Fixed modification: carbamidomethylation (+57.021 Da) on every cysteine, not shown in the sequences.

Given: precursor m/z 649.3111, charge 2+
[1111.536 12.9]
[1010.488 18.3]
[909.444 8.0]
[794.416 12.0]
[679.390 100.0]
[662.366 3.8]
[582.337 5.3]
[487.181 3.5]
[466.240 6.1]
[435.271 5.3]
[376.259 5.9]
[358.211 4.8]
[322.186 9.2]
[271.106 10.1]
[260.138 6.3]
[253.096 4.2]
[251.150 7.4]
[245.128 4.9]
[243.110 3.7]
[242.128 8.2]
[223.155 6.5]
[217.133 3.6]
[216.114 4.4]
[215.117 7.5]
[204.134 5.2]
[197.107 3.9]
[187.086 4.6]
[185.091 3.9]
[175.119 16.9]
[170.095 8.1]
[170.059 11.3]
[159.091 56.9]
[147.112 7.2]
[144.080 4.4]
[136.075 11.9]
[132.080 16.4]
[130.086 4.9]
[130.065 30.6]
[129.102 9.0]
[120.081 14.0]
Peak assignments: 175.119 y1 | 322.186 y2 | 435.271 y3 | 582.337 y4 | 679.390 y5 | 794.416 y6 | 909.444 y7 | 1010.488 y8 | 1111.536 y9 | 662.366 y5-NH3 | 260.138 a2 | 217.133 int. PF-CO | 245.128 int. PF | 358.211 int. PFL | 120.081 imm. F | 159.091 imm. W
Sequence: WTTDDPFLFR
ID confidence: secure, 99%
Modifications: none; Monoisotopic mass: 1296.6139 Da; Backbone bonds with an ion: 9 of 9; Protein match: L antigen family member 3 (Ctag2l1, A3KG45); Location: 163-172; Order not fixed by the main ion series: none

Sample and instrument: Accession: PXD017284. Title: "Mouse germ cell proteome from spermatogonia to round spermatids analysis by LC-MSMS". Sample: Mus musculus. Digestion enzyme: trypsin. Instrument: Q Exactive HF (fragmentation by HCD).